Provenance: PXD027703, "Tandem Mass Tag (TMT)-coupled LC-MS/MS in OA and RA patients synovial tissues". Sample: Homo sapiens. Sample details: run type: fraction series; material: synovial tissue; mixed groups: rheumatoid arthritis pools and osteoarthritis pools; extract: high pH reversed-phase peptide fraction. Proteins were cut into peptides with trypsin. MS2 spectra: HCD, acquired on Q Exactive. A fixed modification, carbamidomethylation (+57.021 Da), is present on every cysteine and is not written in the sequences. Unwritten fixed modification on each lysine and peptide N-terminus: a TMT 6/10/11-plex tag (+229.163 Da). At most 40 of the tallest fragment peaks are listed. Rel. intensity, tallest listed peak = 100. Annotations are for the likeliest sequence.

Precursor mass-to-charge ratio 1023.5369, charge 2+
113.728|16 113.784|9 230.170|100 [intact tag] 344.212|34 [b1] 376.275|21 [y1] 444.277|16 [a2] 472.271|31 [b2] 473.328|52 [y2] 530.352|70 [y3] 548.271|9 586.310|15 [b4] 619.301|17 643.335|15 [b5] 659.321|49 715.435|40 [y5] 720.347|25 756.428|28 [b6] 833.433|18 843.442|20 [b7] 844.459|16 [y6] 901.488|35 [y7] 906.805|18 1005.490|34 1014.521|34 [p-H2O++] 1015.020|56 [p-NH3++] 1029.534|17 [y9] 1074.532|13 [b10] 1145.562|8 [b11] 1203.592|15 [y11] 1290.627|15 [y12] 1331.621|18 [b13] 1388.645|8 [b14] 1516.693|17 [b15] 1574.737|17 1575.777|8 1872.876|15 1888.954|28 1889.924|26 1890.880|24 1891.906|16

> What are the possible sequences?
NQGGGLSSSGAGEGQGPK - 99%